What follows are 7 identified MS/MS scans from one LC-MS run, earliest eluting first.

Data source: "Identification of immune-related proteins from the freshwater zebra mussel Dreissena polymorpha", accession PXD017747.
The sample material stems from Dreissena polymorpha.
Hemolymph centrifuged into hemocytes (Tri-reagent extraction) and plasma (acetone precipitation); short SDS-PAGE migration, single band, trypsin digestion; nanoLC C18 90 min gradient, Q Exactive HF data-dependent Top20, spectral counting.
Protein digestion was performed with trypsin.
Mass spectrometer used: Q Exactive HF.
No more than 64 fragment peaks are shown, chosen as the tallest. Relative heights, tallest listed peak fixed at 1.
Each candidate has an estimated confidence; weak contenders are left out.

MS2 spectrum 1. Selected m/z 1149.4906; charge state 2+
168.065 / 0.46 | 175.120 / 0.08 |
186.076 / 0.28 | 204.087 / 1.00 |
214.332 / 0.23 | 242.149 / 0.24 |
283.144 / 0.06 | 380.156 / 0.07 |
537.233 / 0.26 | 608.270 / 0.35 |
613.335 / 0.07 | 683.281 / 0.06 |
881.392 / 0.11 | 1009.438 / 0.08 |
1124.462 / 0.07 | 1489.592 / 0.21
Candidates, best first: {"AAVYFEQSDYDQC[+57.0215]IATC[+57.0215]EK": "90%"}
Formula: C98H144N24O36S2; Protein: STI1/HOP DP domain-containing protein (DPMN_087679, A0A9D4QVU0); Location: 280-298; Species: Dreissena polymorpha; Observed mass: 2296.967 Da
Peak identities:
168.065 / 0.46 "n/a" | 175.120 / 0.08 "n/a" |
186.076 / 0.28 "n/a" | 204.087 / 1.00 "n/a" |
214.332 / 0.23 "n/a" | 242.149 / 0.24 "b3" |
283.144 / 0.06 "n/a" | 380.156 / 0.07 "n/a" |
537.233 / 0.26 "y4" | 608.270 / 0.35 "y5" |
613.335 / 0.07 "n/a" | 683.281 / 0.06 "n/a" |
881.392 / 0.11 "y7" | 1009.438 / 0.08 "y8" |
1124.462 / 0.07 "y9" | 1489.592 / 0.21 "y12"

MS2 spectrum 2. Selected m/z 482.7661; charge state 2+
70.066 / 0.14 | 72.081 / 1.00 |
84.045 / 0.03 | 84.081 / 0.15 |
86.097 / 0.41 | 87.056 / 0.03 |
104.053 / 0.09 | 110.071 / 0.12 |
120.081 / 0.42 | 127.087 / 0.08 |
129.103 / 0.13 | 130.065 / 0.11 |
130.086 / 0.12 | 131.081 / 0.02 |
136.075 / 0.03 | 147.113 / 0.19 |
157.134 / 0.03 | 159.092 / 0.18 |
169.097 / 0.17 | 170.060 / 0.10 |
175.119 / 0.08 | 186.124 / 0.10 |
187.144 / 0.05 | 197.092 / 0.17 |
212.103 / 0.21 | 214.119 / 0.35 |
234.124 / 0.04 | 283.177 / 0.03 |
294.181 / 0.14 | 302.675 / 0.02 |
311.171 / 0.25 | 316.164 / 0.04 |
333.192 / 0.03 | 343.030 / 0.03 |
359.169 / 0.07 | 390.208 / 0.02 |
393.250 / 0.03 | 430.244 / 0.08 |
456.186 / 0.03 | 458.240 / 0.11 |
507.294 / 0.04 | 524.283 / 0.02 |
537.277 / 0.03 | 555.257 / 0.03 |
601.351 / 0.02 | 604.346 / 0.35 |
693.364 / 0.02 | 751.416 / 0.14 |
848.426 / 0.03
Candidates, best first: {"VNFPNVFK": "99%"}
Formula: C47H69N11O11; Protein: Peroxidase (DPMN_172076, A0A9D4E0B5); Location: 361-368; Species: Dreissena polymorpha; Observed mass: 963.518 Da
Peak identities:
70.066 / 0.14 "Imm-P" | 72.081 / 1.00 "Imm-V" |
84.045 / 0.03 "n/a" | 84.081 / 0.15 "Imm-K-NH3" |
86.097 / 0.41 "n/a" | 87.056 / 0.03 "Imm-N" |
104.053 / 0.09 "n/a" | 110.071 / 0.12 "n/a" |
120.081 / 0.42 "Imm-F" | 127.087 / 0.08 "n/a" |
129.103 / 0.13 "y1-H2O" | 130.065 / 0.11 "n/a" |
130.086 / 0.12 "y1-NH3" | 131.081 / 0.02 "n/a" |
136.075 / 0.03 "n/a" | 147.113 / 0.19 "y1" |
157.134 / 0.03 "n/a" | 159.092 / 0.18 "n/a" |
169.097 / 0.17 "n/a" | 170.060 / 0.10 "n/a" |
175.119 / 0.08 "n/a" | 186.124 / 0.10 "a2" |
187.144 / 0.05 "n/a" | 197.092 / 0.17 "b2-NH3" |
212.103 / 0.21 "int(PN)" | 214.119 / 0.35 "b2" |
234.124 / 0.04 "n/a" | 283.177 / 0.03 "n/a" |
294.181 / 0.14 "y2" | 302.675 / 0.02 "y5 2+" |
311.171 / 0.25 "int(PNV)" | 316.164 / 0.04 "n/a" |
333.192 / 0.03 "a3" | 343.030 / 0.03 "n/a" |
359.169 / 0.07 "int(NFP)" | 390.208 / 0.02 "n/a" |
393.250 / 0.03 "y3" | 430.244 / 0.08 "a4" |
456.186 / 0.03 "n/a" | 458.240 / 0.11 "b4" |
507.294 / 0.04 "y4" | 524.283 / 0.02 "n/a" |
537.277 / 0.03 "n/a" | 555.257 / 0.03 "b5-NH3" |
601.351 / 0.02 "n/a" | 604.346 / 0.35 "y5" |
693.364 / 0.02 "n/a" | 751.416 / 0.14 "y6" |
848.426 / 0.03 "y7-NH3"

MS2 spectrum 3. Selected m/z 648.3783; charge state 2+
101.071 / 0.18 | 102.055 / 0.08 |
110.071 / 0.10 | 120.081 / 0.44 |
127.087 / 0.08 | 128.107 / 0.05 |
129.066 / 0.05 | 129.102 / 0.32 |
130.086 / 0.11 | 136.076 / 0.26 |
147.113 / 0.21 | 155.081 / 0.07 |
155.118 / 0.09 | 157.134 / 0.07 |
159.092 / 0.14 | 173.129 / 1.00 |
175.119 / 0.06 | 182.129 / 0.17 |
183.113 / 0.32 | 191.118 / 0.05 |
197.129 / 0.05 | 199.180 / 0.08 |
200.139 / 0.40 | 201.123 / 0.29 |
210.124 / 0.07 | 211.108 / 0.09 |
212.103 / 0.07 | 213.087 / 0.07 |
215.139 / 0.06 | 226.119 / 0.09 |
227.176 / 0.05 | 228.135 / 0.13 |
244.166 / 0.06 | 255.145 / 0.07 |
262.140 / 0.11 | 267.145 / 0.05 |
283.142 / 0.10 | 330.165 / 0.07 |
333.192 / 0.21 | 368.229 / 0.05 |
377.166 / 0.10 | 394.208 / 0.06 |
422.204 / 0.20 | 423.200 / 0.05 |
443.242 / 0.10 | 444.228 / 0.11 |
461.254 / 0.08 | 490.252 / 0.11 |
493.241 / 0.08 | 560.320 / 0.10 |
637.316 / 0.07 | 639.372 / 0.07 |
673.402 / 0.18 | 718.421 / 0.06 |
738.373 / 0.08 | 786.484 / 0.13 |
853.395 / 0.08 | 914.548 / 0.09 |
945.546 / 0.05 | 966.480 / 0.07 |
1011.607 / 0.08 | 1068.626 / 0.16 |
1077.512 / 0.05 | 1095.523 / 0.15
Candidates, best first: {"QVGPGAILVQWK": "99%"}
Formula: C61H98N16O15; Protein: Uncharacterized protein (DPMN_083226, A0A9D4BI20); Location: 545-556; Species: Dreissena polymorpha; Observed mass: 1294.742 Da
Peak identities:
101.071 / 0.18 "a1" | 102.055 / 0.08 "n/a" |
110.071 / 0.10 "n/a" | 120.081 / 0.44 "n/a" |
127.087 / 0.08 "n/a" | 128.107 / 0.05 "n/a" |
129.066 / 0.05 "n/a" | 129.102 / 0.32 "y1-H2O" |
130.086 / 0.11 "y1-NH3" | 136.076 / 0.26 "n/a" |
147.113 / 0.21 "y1" | 155.081 / 0.07 "n/a" |
155.118 / 0.09 "n/a" | 157.134 / 0.07 "n/a" |
159.092 / 0.14 "Imm-W" | 173.129 / 1.00 "n/a" |
175.119 / 0.06 "n/a" | 182.129 / 0.17 "n/a" |
183.113 / 0.32 "n/a" | 191.118 / 0.05 "n/a" |
197.129 / 0.05 "n/a" | 199.180 / 0.08 "n/a" |
200.139 / 0.40 "a2" | 201.123 / 0.29 "n/a" |
210.124 / 0.07 "b2-H2O" | 211.108 / 0.09 "b2-NH3" |
212.103 / 0.07 "int(GPG)" | 213.087 / 0.07 "n/a" |
215.139 / 0.06 "n/a" | 226.119 / 0.09 "int(PGA)" |
227.176 / 0.05 "n/a" | 228.135 / 0.13 "b2" |
244.166 / 0.06 "n/a" | 255.145 / 0.07 "n/a" |
262.140 / 0.11 "n/a" | 267.145 / 0.05 "b3-H2O" |
283.142 / 0.10 "int(GPGA)" | 330.165 / 0.07 "n/a" |
333.192 / 0.21 "y2" | 368.229 / 0.05 "n/a" |
377.166 / 0.10 "n/a" | 394.208 / 0.06 "n/a" |
422.204 / 0.20 "b5-NH3" | 423.200 / 0.05 "n/a" |
443.242 / 0.10 "y3-H2O" | 444.228 / 0.11 "y3-NH3" |
461.254 / 0.08 "y3" | 490.252 / 0.11 "n/a" |
493.241 / 0.08 "b6-NH3" | 560.320 / 0.10 "y4" |
637.316 / 0.07 "n/a" | 639.372 / 0.07 "precursor-H2O 2+" |
673.402 / 0.18 "y5" | 718.421 / 0.06 "b8-H2O" |
738.373 / 0.08 "n/a" | 786.484 / 0.13 "y6" |
853.395 / 0.08 "n/a" | 914.548 / 0.09 "y8" |
945.546 / 0.05 "b10-H2O" | 966.480 / 0.07 "n/a" |
1011.607 / 0.08 "y9" | 1068.626 / 0.16 "y10" |
1077.512 / 0.05 "n/a" | 1095.523 / 0.15 "n/a"
Probable second peptide in the scan: TVELDTFLDDK (2+), giving b2 201.123, y2 262.140, b3 330.165, y3 377.166, y4 490.252, y5 637.316, y6 738.373, y7 853.395, y8 966.480, y9 1095.523

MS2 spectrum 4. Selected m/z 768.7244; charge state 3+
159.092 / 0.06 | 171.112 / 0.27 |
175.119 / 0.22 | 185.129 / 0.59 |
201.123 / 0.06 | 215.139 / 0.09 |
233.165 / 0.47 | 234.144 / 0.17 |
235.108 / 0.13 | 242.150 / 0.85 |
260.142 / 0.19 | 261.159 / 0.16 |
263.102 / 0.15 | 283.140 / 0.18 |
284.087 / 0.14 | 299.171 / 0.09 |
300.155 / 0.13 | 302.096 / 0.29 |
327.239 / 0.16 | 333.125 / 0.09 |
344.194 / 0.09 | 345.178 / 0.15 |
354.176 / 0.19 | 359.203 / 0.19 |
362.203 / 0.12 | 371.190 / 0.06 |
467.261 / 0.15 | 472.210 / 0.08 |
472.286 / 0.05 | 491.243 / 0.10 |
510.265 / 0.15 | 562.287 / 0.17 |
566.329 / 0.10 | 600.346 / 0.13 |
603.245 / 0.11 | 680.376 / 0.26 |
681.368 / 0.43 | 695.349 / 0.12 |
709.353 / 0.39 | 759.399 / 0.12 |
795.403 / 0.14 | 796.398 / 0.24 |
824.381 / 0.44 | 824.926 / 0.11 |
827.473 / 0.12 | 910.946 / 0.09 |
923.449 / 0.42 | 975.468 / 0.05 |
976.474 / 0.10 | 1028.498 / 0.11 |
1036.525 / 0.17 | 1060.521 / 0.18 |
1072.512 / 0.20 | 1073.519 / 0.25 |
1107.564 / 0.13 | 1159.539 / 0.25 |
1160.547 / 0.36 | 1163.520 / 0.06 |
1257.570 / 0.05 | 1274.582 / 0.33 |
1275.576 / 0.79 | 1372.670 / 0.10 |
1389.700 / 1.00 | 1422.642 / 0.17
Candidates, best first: {"AIGLEGDMKPGQAIVDFAEQSK": "99%"}
Formula: C100H162N26O34S; Protein: UspA domain-containing protein (DPMN_122414, A0A9D4GNI9); Location: 89-110; Species: Dreissena polymorpha; Observed mass: 2303.151 Da
Peak identities:
159.092 / 0.06 "n/a" | 171.112 / 0.27 "int(IG)" |
175.119 / 0.22 "n/a" | 185.129 / 0.59 "b2" |
201.123 / 0.06 "n/a" | 215.139 / 0.09 "n/a" |
233.165 / 0.47 "n/a" | 234.144 / 0.17 "y2" |
235.108 / 0.13 "int(DF-CO)" | 242.150 / 0.85 "b3" |
260.142 / 0.19 "int(MK)" | 261.159 / 0.16 "n/a" |
263.102 / 0.15 "int(DF)" | 283.140 / 0.18 "int(PGQ)" |
284.087 / 0.14 "int(EGD-H2O)" | 299.171 / 0.09 "n/a" |
300.155 / 0.13 "int(GLE)" | 302.096 / 0.29 "int(EGD)" |
327.239 / 0.16 "n/a" | 333.125 / 0.09 "n/a" |
344.194 / 0.09 "y3-H2O" | 345.178 / 0.15 "y3-NH3" |
354.176 / 0.19 "int(PGQA)" | 359.203 / 0.19 "n/a" |
362.203 / 0.12 "y3" | 371.190 / 0.06 "n/a" |
467.261 / 0.15 "int(PGQAI)" | 472.210 / 0.08 "n/a" |
472.286 / 0.05 "n/a" | 491.243 / 0.10 "y4" |
510.265 / 0.15 "y9-NH3 2+" | 562.287 / 0.17 "y5" |
566.329 / 0.10 "int(PGQAIV)" | 600.346 / 0.13 "n/a" |
603.245 / 0.11 "n/a" | 680.376 / 0.26 "n/a" |
681.368 / 0.43 "n/a" | 695.349 / 0.12 "y13 2+" |
709.353 / 0.39 "y6" | 759.399 / 0.12 "y14 2+" |
795.403 / 0.14 "n/a" | 796.398 / 0.24 "n/a" |
824.381 / 0.44 "y7" | 824.926 / 0.11 "y15 2+" |
827.473 / 0.12 "n/a" | 910.946 / 0.09 "y17 2+" |
923.449 / 0.42 "y8" | 975.468 / 0.05 "y18 2+" |
976.474 / 0.10 "n/a" | 1028.498 / 0.11 "n/a" |
1036.525 / 0.17 "y9" | 1060.521 / 0.18 "y20 2+" |
1072.512 / 0.20 "n/a" | 1073.519 / 0.25 "n/a" |
1107.564 / 0.13 "y10" | 1159.539 / 0.25 "n/a" |
1160.547 / 0.36 "n/a" | 1163.520 / 0.06 "n/a" |
1257.570 / 0.05 "n/a" | 1274.582 / 0.33 "n/a" |
1275.576 / 0.79 "n/a" | 1372.670 / 0.10 "y13-NH3" |
1389.700 / 1.00 "y13" | 1422.642 / 0.17 "n/a"

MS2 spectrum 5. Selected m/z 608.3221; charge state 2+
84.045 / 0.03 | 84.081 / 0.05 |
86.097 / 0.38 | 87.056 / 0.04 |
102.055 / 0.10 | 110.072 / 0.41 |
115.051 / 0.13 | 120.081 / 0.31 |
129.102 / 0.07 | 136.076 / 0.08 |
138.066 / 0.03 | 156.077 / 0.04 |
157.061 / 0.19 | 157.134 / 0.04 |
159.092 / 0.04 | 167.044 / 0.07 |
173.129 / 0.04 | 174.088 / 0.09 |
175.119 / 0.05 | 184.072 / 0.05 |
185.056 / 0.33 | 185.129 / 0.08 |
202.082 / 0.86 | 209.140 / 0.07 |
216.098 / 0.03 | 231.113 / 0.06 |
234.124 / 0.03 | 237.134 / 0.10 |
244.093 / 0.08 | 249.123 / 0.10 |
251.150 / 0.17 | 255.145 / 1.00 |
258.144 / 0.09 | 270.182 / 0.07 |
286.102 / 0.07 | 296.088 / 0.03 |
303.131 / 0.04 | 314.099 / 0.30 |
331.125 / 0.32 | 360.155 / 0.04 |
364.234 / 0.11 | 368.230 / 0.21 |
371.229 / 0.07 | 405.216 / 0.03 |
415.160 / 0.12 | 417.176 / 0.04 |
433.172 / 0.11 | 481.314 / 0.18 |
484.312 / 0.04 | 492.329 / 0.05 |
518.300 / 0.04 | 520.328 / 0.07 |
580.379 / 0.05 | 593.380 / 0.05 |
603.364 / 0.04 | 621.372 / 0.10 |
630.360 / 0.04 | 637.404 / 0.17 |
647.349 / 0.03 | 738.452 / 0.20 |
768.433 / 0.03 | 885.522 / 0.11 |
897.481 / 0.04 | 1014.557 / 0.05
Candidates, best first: {"SNEFTGVLLHV": "99%"}
Formula: C55H86N14O17; Observed mass: 1214.630 Da
Peak identities:
84.045 / 0.03 "Imm-E-H2O" | 84.081 / 0.05 "n/a" |
86.097 / 0.38 "Imm-L/I" | 87.056 / 0.04 "Imm-N" |
102.055 / 0.10 "Imm-E" | 110.072 / 0.41 "Imm-H" |
115.051 / 0.13 "n/a" | 120.081 / 0.31 "Imm-F" |
129.102 / 0.07 "n/a" | 136.076 / 0.08 "n/a" |
138.066 / 0.03 "n/a" | 156.077 / 0.04 "n/a" |
157.061 / 0.19 "n/a" | 157.134 / 0.04 "n/a" |
159.092 / 0.04 "n/a" | 167.044 / 0.07 "n/a" |
173.129 / 0.04 "n/a" | 174.088 / 0.09 "a2" |
175.119 / 0.05 "n/a" | 184.072 / 0.05 "b2-H2O" |
185.056 / 0.33 "b2-NH3" | 185.129 / 0.08 "n/a" |
202.082 / 0.86 "b2" | 209.140 / 0.07 "n/a" |
216.098 / 0.03 "int(NE-CO)" | 231.113 / 0.06 "int(FT-H2O)" |
234.124 / 0.03 "n/a" | 237.134 / 0.10 "y2-H2O" |
244.093 / 0.08 "int(NE)" | 249.123 / 0.10 "int(FT)" |
251.150 / 0.17 "int(LH)" | 255.145 / 1.00 "y2" |
258.144 / 0.09 "int(TGV)" | 270.182 / 0.07 "int(GVL)" |
286.102 / 0.07 "n/a" | 296.088 / 0.03 "n/a" |
303.131 / 0.04 "a3" | 314.099 / 0.30 "b3-NH3" |
331.125 / 0.32 "b3" | 360.155 / 0.04 "n/a" |
364.234 / 0.11 "int(LLH)" | 368.230 / 0.21 "y3" |
371.229 / 0.07 "int(TGVL)" | 405.216 / 0.03 "int(FTGV)" |
415.160 / 0.12 "n/a" | 417.176 / 0.04 "n/a" |
433.172 / 0.11 "n/a" | 481.314 / 0.18 "y4" |
484.312 / 0.04 "n/a" | 492.329 / 0.05 "n/a" |
518.300 / 0.04 "n/a" | 520.328 / 0.07 "n/a" |
580.379 / 0.05 "y5" | 593.380 / 0.05 "n/a" |
603.364 / 0.04 "n/a" | 621.372 / 0.10 "n/a" |
630.360 / 0.04 "n/a" | 637.404 / 0.17 "y6" |
647.349 / 0.03 "n/a" | 738.452 / 0.20 "y7" |
768.433 / 0.03 "n/a" | 885.522 / 0.11 "y8" |
897.481 / 0.04 "n/a" | 1014.557 / 0.05 "y9"

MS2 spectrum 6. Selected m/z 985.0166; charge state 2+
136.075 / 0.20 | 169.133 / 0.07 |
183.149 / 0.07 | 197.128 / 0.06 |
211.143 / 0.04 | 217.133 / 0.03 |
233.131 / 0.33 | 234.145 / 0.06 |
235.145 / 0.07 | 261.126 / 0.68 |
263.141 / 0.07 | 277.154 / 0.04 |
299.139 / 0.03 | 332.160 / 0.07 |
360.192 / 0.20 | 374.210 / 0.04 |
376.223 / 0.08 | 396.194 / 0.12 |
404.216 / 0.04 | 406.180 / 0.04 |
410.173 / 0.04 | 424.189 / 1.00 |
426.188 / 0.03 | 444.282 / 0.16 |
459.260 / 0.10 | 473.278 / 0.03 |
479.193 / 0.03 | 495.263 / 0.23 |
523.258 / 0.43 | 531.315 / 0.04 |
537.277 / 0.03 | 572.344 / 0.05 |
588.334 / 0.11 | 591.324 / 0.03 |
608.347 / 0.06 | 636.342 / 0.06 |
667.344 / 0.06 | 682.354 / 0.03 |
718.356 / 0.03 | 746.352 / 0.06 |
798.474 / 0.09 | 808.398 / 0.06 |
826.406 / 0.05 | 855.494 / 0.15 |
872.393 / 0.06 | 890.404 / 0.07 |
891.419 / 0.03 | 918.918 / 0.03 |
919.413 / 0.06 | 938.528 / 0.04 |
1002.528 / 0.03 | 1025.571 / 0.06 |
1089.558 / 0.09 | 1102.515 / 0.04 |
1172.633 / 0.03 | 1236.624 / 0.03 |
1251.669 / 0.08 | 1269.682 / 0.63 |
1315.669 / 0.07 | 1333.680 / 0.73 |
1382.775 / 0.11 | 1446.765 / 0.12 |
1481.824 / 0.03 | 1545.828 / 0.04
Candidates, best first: {"M[+15.9949]LYVIPFSM[+15.9949]GPIGSPLSK": "99%"}
Formula: C91H145N19O25S2; Protein: phosphoenolpyruvate carboxykinase (GTP) (DPMN_174514, A0A9D4E6I1); Location: 156-173; Species: Dreissena polymorpha; Observed mass: 1968.019 Da
Peak identities:
136.075 / 0.20 "Imm-Y" | 169.133 / 0.07 "n/a" |
183.149 / 0.07 "int(IP-CO)" | 197.128 / 0.06 "b2-CH4SO" |
211.143 / 0.04 "int(IP)" | 217.133 / 0.03 "n/a" |
233.131 / 0.33 "a2" | 234.145 / 0.06 "y2" |
235.145 / 0.07 "int(YV-CO)" | 261.126 / 0.68 "b2" |
263.141 / 0.07 "int(YV)" | 277.154 / 0.04 "int(LY)" |
299.139 / 0.03 "n/a" | 332.160 / 0.07 "int(PFS)" |
360.192 / 0.20 "b3-CH4SO" | 374.210 / 0.04 "n/a" |
376.223 / 0.08 "int(LYV)" | 396.194 / 0.12 "a3" |
404.216 / 0.04 "n/a" | 406.180 / 0.04 "b3-H2O" |
410.173 / 0.04 "n/a" | 424.189 / 1.00 "b3" |
426.188 / 0.03 "n/a" | 444.282 / 0.16 "y4" |
459.260 / 0.10 "b4-CH4SO" | 473.278 / 0.03 "int(YVIP)" |
479.193 / 0.03 "int(PFSM[+15.9949])" | 495.263 / 0.23 "a4" |
523.258 / 0.43 "b4" | 531.315 / 0.04 "y5" |
537.277 / 0.03 "n/a" | 572.344 / 0.05 "b5-CH4SO" |
588.334 / 0.11 "y6" | 591.324 / 0.03 "n/a" |
608.347 / 0.06 "a5" | 636.342 / 0.06 "b5" |
667.344 / 0.06 "y13 2+" | 682.354 / 0.03 "n/a" |
718.356 / 0.03 "n/a" | 746.352 / 0.06 "n/a" |
798.474 / 0.09 "y8" | 808.398 / 0.06 "n/a" |
826.406 / 0.05 "n/a" | 855.494 / 0.15 "y9" |
872.393 / 0.06 "n/a" | 890.404 / 0.07 "n/a" |
891.419 / 0.03 "n/a" | 918.918 / 0.03 "n/a" |
919.413 / 0.06 "n/a" | 938.528 / 0.04 "y10-CH4SO" |
1002.528 / 0.03 "y10" | 1025.571 / 0.06 "n/a" |
1089.558 / 0.09 "y11" | 1102.515 / 0.04 "n/a" |
1172.633 / 0.03 "y12-CH4SO" | 1236.624 / 0.03 "y12" |
1251.669 / 0.08 "n/a" | 1269.682 / 0.63 "y13-CH4SO" |
1315.669 / 0.07 "y13-H2O" | 1333.680 / 0.73 "y13" |
1382.775 / 0.11 "y14-CH4SO" | 1446.765 / 0.12 "y14" |
1481.824 / 0.03 "n/a" | 1545.828 / 0.04 "y15"

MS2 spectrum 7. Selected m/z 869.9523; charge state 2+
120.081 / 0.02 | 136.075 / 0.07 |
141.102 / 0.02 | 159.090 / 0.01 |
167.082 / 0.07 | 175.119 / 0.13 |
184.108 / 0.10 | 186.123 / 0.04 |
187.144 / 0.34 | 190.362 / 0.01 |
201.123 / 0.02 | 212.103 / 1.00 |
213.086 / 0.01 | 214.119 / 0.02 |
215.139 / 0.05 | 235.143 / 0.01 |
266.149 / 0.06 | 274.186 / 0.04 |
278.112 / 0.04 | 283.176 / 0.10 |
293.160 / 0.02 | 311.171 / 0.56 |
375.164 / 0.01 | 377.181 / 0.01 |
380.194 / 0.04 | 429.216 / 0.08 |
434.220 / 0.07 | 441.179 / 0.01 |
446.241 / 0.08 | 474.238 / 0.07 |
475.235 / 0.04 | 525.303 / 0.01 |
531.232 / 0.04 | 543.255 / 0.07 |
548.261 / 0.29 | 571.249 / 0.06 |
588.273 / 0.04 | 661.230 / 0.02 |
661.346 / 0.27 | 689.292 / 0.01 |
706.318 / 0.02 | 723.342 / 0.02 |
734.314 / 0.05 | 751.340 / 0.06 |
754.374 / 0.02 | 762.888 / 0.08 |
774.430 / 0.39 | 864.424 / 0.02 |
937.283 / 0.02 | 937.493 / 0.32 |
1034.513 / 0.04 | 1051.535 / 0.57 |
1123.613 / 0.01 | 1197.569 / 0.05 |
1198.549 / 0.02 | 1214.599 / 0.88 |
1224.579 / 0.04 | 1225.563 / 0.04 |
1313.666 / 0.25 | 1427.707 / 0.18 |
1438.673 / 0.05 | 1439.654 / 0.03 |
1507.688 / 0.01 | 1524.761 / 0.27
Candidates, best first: {"TLPNVYNYLINC[+57.0215]VR": "99%"}
Formula: C78H123N21O22S; Protein: KY-like immunoglobulin-like domain-containing protein (DPMN_098605, A0A9D4LCH7); Location: 105-118; Species: Dreissena polymorpha; Observed mass: 1737.890 Da
Peak identities:
120.081 / 0.02 "n/a" | 136.075 / 0.07 "Imm-Y" |
141.102 / 0.02 "n/a" | 159.090 / 0.01 "n/a" |
167.082 / 0.07 "n/a" | 175.119 / 0.13 "y1" |
184.108 / 0.10 "int(PN-CO)" | 186.123 / 0.04 "int(NV-CO)" |
187.144 / 0.34 "a2" | 190.362 / 0.01 "n/a" |
201.123 / 0.02 "n/a" | 212.103 / 1.00 "int(PN)" |
213.086 / 0.01 "n/a" | 214.119 / 0.02 "int(NV)" |
215.139 / 0.05 "b2" | 235.143 / 0.01 "n/a" |
266.149 / 0.06 "n/a" | 274.186 / 0.04 "y2" |
278.112 / 0.04 "int(YN)" | 283.176 / 0.10 "n/a" |
293.160 / 0.02 "n/a" | 311.171 / 0.56 "int(PNV)" |
375.164 / 0.01 "n/a" | 377.181 / 0.01 "int(NVY)" |
380.194 / 0.04 "n/a" | 429.216 / 0.08 "n/a" |
434.220 / 0.07 "y3" | 441.179 / 0.01 "int(YNY)" |
446.241 / 0.08 "n/a" | 474.238 / 0.07 "int(PNVY)" |
475.235 / 0.04 "n/a" | 525.303 / 0.01 "b5" |
531.232 / 0.04 "y4-NH3" | 543.255 / 0.07 "n/a" |
548.261 / 0.29 "y4" | 571.249 / 0.06 "n/a" |
588.273 / 0.04 "n/a" | 661.230 / 0.02 "n/a" |
661.346 / 0.27 "y5" | 689.292 / 0.01 "n/a" |
706.318 / 0.02 "n/a" | 723.342 / 0.02 "n/a" |
734.314 / 0.05 "n/a" | 751.340 / 0.06 "int(PNVYNY)" |
754.374 / 0.02 "y12-NH3 2+" | 762.888 / 0.08 "y12 2+" |
774.430 / 0.39 "y6" | 864.424 / 0.02 "n/a" |
937.283 / 0.02 "n/a" | 937.493 / 0.32 "y7" |
1034.513 / 0.04 "y8-NH3" | 1051.535 / 0.57 "y8" |
1123.613 / 0.01 "n/a" | 1197.569 / 0.05 "y9-NH3" |
1198.549 / 0.02 "n/a" | 1214.599 / 0.88 "y9" |
1224.579 / 0.04 "n/a" | 1225.563 / 0.04 "n/a" |
1313.666 / 0.25 "y10" | 1427.707 / 0.18 "y11" |
1438.673 / 0.05 "n/a" | 1439.654 / 0.03 "n/a" |
1507.688 / 0.01 "n/a" | 1524.761 / 0.27 "y12"